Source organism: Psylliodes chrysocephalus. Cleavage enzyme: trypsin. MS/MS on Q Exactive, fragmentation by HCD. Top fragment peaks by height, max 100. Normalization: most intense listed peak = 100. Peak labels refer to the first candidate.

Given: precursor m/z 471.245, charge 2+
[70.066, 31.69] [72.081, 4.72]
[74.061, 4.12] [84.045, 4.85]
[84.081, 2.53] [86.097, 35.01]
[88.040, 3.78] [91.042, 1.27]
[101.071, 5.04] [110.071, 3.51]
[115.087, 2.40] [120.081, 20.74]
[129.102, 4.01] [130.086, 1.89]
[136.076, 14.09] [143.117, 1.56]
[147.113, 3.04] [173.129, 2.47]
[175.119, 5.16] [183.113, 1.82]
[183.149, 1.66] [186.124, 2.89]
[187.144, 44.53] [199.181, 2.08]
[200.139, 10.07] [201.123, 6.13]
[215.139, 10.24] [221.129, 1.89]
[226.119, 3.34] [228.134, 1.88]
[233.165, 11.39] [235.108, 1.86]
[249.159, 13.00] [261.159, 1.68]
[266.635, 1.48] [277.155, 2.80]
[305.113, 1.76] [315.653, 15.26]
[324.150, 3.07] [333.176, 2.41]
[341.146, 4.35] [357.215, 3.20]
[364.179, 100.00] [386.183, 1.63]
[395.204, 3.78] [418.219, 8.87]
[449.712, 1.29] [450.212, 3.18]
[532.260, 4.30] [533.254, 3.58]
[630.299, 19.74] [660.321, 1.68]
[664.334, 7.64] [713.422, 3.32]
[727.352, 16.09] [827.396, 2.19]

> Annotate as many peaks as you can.
175.119 = y1, 418.219 = y3, 630.299 = y5, 315.653 = y5^2, 727.352 = y6, 364.179 = y6^2, 215.139 = b2, 74.061 = a1, 187.144 = a2, 70.066 = P immonium, 86.097 = L/I immonium, 88.040 = D immonium

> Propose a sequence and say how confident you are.
TLPPDWGR (high)

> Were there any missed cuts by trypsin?
None were missed.